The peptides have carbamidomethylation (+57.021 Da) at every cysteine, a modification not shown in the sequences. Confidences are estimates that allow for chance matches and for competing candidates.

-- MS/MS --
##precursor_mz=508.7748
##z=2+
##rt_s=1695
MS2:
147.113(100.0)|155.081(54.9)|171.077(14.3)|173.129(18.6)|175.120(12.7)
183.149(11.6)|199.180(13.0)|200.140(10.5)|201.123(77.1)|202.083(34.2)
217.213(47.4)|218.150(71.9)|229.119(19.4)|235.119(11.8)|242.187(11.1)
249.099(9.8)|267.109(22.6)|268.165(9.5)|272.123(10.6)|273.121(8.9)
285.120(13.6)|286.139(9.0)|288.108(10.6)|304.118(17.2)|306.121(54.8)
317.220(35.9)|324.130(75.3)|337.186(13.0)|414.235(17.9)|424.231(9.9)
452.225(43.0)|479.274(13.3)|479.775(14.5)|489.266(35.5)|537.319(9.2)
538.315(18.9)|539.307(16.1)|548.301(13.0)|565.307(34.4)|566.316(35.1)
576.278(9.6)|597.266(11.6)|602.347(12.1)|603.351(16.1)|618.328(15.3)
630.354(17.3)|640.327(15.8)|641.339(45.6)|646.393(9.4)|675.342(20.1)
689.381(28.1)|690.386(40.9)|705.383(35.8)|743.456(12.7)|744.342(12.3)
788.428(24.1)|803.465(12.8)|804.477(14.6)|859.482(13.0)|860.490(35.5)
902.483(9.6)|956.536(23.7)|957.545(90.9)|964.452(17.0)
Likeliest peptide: DILVEHYK
Conf.: 95%
Runners-up: -
Mass error: +1.2 ppm
Share of listed intensity explained: 16%
Protein's organism: Bos taurus
Measured neutral mass: 1015.535 Da
Fragment ions: {"147.113": "y1+", "201.123": "a2+", "229.119": "b2+", "576.278": "y4+", "675.342": "y5+", "788.428": "y6+"}

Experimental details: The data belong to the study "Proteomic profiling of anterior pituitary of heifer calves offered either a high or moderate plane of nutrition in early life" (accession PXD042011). The origin of the sample is Bos taurus. Sample conditions: material: anterior pituitary; time: 21 weeks of age. Proteins were cut into peptides with trypsin. Precursors were fragmented using HCD; instrument: Q Exactive HF.